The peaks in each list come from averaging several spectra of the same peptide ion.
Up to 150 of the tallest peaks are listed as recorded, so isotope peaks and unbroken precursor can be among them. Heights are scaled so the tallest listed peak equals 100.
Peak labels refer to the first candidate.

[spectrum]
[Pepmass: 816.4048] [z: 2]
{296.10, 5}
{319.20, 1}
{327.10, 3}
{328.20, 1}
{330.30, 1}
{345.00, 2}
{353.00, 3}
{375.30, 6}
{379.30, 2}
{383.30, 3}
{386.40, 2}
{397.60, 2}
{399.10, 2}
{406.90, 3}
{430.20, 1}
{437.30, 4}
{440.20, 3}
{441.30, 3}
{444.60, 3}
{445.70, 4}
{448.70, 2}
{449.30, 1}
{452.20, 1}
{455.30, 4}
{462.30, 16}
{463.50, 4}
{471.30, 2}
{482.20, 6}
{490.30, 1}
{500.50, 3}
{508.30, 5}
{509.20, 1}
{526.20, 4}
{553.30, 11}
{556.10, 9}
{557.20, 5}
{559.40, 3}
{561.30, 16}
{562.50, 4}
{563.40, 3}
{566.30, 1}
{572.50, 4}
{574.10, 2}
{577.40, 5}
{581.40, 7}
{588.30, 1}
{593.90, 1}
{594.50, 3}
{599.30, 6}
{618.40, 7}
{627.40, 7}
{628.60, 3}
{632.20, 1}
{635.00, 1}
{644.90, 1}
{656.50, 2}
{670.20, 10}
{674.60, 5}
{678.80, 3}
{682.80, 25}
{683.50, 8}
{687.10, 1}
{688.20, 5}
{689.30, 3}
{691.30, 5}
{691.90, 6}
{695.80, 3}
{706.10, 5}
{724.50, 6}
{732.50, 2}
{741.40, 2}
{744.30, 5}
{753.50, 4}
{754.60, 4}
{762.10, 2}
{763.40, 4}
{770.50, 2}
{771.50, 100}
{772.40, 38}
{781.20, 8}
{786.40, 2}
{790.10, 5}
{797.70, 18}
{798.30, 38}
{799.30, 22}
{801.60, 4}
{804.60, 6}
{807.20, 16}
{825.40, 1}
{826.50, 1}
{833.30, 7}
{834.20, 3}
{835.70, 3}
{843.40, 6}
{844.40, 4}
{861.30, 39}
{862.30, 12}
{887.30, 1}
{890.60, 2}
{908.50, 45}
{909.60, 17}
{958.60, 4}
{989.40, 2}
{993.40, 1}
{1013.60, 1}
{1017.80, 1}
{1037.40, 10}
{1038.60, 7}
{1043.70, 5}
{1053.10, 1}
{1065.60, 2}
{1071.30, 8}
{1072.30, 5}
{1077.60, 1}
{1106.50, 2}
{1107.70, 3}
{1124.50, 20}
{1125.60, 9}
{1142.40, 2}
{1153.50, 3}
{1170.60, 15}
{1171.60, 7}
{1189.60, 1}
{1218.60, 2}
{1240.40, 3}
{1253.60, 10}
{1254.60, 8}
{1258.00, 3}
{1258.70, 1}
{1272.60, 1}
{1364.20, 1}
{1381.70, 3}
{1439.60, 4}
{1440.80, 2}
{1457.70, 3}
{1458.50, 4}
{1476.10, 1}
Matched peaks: 375.30 [y3], 462.30 [y4], 508.30 [b4], 509.20 [b4 iso1], 561.30 [y5], 706.10 [b6-H2O], 753.50 [y7-H2O], 771.50 [y7], 772.40 [y7 iso1], 807.20 [precursor-H2O^2], 843.40 [b7-H2O], 861.30 [b7], 862.30 [b7 iso1], 908.50 [y8], 909.60 [y8 iso1], 1037.40 [y9], 1038.60 [y9 iso1], 1071.30 [b9], 1072.30 [b9 iso1], 1124.50 [y10], 1125.60 [y10 iso1], 1153.50 [b10-NH3], 1170.60 [b10], 1171.60 [b10 iso1], 1253.60 [y11], 1254.60 [y11 iso1], 1381.70 [y12], 1439.60 [b13-H2O], 1457.70 [b13]
Peptide call: SYQESEHPIVSSIR
Confidence in the match: 0.99
Lower-ranked matches: none close
PTMs: none; Chemical formula: C70H110N20O25; Share of listed intensity explained: 50%

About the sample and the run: Taxonomy: Schizosaccharomyces pombe. Which fragmentation method? CID. The fragment scans are low resolution (about ±0.5 m/z).